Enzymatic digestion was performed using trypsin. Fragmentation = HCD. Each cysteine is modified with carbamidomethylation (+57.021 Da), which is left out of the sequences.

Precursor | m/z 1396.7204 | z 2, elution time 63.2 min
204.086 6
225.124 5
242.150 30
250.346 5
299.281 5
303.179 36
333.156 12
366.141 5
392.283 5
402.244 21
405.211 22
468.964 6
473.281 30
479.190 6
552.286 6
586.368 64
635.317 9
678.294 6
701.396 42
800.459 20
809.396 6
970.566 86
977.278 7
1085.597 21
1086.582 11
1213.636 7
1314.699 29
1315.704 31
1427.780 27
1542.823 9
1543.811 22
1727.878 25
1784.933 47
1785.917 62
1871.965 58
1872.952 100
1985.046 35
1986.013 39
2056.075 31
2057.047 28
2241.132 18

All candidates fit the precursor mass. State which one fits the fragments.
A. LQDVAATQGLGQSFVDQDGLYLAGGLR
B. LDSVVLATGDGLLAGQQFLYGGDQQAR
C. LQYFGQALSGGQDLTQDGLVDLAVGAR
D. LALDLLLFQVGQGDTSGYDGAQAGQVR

Choice C, LQYFGQALSGGQDLTQDGLVDLAVGAR.

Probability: 99%
Fragment annotation: 225.12 [b2-NH3] | 242.15 [b2] | 303.18 [y3] | 333.16 [internal-FGQ] | 402.24 [y4] | 405.21 [b3] | 473.28 [y5] | 552.29 [b4] | 586.37 [y6] | 701.40 [y7] | 800.46 [y8] | 970.57 [y10] | 1085.60 [y11] | 1213.64 [y12] | 1314.70 [y13] | 1315.70 [y13 13C] | 1427.78 [y14] | 1542.82 [y15] | 1727.88 [y17] | 1784.93 [y18] | 1871.97 [y19] | 1985.05 [y20] | 2056.08 [y21] | 2241.13 [y23]